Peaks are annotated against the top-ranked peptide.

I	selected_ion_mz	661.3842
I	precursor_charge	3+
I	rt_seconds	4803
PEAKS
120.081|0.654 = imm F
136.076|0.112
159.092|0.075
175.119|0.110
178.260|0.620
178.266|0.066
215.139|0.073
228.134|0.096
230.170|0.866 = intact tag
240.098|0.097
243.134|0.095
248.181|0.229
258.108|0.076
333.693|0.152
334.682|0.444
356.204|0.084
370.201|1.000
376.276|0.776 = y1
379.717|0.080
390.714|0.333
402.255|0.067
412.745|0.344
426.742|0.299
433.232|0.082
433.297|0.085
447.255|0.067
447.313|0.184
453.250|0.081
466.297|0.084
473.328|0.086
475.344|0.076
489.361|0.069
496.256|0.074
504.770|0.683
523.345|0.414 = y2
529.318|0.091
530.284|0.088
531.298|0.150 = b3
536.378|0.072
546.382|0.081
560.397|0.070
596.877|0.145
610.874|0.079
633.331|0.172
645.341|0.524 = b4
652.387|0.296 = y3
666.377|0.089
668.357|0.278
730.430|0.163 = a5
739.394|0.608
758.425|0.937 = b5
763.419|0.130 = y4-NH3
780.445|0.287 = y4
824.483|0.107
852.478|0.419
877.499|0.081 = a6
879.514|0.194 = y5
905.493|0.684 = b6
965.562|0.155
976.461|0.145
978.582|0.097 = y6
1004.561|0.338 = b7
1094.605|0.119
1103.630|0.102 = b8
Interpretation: (tmt)-SVDNLFVVVQEFK(tmt) [firm, 99%]
Elemental formula: C87[13C]8H150N18[15N]2O25
Intensity explained: 43%
Bond coverage: 10 of 12
From protein: tRNA (guanine(6)-N(2))-methyltransferase THUMP3 (Thumpd3, A0A8C2QP91)
Protein's organism: Cricetulus griseus
Order not shown by the fragments: S1-D3

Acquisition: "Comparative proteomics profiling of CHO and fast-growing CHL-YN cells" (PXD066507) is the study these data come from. Organism: Cricetulus griseus. The sample: tmt channels: CHO-K1-IgG cells, CHL-YN-IgG cells, lung tissue (triplicates); fraction: 12. Protease for the digest: trypsin. Spectra were recorded on Orbitrap Fusion Lumos using HCD fragmentation.